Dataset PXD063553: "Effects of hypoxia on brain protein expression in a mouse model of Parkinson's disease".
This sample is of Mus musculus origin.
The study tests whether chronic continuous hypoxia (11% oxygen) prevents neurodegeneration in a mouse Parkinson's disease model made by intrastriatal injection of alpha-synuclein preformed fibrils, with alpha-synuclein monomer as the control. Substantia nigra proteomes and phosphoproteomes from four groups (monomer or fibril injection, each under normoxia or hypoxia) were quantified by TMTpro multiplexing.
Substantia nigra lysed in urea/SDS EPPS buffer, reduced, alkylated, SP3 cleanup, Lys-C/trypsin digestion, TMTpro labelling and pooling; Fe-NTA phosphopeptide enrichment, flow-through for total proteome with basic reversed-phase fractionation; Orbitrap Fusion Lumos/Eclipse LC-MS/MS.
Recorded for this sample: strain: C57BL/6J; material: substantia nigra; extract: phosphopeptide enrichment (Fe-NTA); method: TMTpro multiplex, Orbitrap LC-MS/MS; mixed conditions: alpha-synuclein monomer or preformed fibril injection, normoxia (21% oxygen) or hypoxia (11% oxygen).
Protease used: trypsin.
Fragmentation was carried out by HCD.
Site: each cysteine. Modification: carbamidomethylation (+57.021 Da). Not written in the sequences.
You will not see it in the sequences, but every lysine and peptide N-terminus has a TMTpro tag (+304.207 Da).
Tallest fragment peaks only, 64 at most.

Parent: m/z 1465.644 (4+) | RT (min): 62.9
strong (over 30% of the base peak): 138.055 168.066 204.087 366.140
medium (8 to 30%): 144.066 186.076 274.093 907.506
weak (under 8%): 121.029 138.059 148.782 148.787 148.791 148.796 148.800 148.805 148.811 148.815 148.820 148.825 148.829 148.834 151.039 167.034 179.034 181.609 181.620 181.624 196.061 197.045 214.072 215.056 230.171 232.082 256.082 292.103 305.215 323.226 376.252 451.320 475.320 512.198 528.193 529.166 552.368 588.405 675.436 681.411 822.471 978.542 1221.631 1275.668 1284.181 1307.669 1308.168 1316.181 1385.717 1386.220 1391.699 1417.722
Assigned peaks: 451.320: y1+ | 552.368: y2+ | 681.411: y3+ | 907.506: y5+ | 978.542: y6+ | 1221.631: y8+ | 376.252: b1+ | 475.320: b2+ | 588.405: b3+ | 675.436: b4+ | 822.471: b5+ | 138.055: ox HexNAc fragment | 144.066: ox HexNAc fragment | 168.066: ox HexNAc-2H2O | 186.076: ox HexNAc-H2O | 204.087: ox HexNAc | 274.093: ox NeuAc-H2O | 292.103: ox NeuAc | 366.140: ox HexHexNAc | 512.198: ox HexHexNAcFuc | 528.193: ox Hex2HexNAc | 1316.181: Y0++ | 1417.722: Y1++ | 305.215: tag ion
Assignment: AVISM(ox)LNETMNEAPEETK plus an N-glycan near 3227 Da; its composition is open, taking the precursor as the M+1 isotope peak - probable
Neutral mass: 5858.547 Da